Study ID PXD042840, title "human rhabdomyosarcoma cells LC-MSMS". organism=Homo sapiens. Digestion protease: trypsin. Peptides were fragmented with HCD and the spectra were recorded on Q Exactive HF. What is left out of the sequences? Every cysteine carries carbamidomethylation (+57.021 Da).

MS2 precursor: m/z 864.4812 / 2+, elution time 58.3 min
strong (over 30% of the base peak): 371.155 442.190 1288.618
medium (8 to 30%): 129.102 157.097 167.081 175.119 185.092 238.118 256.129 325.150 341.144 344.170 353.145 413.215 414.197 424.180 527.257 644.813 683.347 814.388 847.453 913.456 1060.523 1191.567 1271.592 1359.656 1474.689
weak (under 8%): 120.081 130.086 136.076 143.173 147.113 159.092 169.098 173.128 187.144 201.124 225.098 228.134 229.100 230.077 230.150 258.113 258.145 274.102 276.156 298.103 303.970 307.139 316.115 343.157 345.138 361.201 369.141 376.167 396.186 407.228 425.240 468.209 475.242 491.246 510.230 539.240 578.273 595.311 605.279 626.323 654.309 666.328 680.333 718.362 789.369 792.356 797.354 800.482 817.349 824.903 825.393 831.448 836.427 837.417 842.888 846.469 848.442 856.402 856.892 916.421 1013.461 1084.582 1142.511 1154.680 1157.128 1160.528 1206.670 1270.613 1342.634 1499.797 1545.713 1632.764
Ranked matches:
  TKTENPLILIDEVDK [90%]
Monoisotopic mass: 1726.9353 Da
Matched intensity: 6%
Bonds covered: 5 of 14
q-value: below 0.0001
Protein match: Lon protease homolog, mitochondrial (LONP1, P36776)
Organism: Homo sapiens
Stretches of unproven order: T1-K2, T3-I8, D11-D14
Fragment annotation:
y1-H2O: 129.10
y1-NH3: 130.09
y1: 147.11
b2: 230.15
y5: 605.28
b6-NH3: 654.31
y6: 718.36
y7: 831.45